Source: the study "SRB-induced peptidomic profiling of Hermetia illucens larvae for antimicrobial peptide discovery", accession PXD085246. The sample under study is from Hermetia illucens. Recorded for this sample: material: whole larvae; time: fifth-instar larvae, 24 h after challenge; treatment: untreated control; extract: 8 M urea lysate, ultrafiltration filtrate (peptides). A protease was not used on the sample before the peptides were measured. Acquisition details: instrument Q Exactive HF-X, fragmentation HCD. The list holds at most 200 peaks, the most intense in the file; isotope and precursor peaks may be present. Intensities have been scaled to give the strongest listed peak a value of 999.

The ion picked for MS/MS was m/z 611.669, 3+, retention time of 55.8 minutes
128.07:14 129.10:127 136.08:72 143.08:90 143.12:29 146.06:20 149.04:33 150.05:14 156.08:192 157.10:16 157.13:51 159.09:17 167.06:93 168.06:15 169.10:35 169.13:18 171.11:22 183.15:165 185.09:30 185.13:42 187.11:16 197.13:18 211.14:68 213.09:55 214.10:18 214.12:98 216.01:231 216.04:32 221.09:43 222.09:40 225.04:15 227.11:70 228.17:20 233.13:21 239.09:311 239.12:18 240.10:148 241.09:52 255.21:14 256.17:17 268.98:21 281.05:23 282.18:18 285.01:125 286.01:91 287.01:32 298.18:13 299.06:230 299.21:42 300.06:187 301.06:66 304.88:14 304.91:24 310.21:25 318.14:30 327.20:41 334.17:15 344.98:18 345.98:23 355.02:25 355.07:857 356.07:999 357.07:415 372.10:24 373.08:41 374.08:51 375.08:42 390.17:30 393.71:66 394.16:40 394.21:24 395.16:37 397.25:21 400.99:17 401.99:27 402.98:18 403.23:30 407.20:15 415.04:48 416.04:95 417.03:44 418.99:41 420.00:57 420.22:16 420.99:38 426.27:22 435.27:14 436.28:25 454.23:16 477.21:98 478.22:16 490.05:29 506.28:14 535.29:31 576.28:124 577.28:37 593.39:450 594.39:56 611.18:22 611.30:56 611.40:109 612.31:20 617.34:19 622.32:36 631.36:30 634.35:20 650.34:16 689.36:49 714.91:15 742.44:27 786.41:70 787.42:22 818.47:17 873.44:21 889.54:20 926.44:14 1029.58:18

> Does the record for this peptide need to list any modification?
No modification to report.

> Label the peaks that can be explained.
imm Y (136.08); b2 (143.08); y1 (156.08); b3 (214.12); y2 (227.11); a4 (299.21); b4 (327.20); y3 (390.17); y7^2 (393.71); y7^2 13C (394.21); b5 (426.27); y4 (477.21); y5 (576.28); y5 13C (577.28); y6 (689.36); b8 (742.44); y7 (786.41); y8 (873.44); b11-H2O (1029.58)

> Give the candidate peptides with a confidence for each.
  AAAIVKTSFASPIVSYAH, very high

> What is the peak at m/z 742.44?
The peak at m/z 742.44 is the ion b8, which here means the first 8 residues (AAAIVKTS), charge 1+.